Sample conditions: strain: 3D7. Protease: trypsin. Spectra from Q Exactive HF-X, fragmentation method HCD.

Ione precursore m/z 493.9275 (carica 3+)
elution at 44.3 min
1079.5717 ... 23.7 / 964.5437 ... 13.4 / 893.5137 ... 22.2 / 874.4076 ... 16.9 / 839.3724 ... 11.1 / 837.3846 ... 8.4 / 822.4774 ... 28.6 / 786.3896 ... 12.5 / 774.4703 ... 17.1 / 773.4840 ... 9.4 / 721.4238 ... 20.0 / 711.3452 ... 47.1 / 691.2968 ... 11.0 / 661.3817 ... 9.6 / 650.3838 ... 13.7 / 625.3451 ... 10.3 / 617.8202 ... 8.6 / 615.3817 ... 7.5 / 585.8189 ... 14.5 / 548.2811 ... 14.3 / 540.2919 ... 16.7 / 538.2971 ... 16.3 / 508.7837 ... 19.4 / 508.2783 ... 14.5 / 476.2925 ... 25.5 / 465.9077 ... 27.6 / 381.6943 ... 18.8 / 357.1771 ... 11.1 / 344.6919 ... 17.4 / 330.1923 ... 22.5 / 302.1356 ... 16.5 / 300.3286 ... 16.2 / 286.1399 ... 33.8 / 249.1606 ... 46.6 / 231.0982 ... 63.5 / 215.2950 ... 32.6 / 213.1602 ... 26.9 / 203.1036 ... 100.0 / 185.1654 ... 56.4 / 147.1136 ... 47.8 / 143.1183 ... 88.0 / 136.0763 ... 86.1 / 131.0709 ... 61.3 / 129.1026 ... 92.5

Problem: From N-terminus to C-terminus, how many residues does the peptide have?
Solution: Its length is 14 residues.

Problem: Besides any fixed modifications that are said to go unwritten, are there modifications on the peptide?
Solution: The answer is no.

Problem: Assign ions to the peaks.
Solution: 147.1136 y1; 650.3838 y5; 721.4238 y6; 822.4774 y7; 893.5137 y8; 964.5437 y9; 1079.5717 y10; 540.2919 y10++; 625.3451 y12++; 231.0982 b2; 302.1356 b3; 129.1026 y1-H2O; 203.1036 a2; 286.1399 internal AVD; 357.1771 internal AVDA

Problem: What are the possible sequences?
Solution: TEAVDAATAEKVFK [99%]

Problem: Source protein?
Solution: Immunoglobulin G-binding protein G (spg, P06654, Streptococcus sp.), residues 244 to 257.

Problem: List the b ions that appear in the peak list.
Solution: b2 and b3.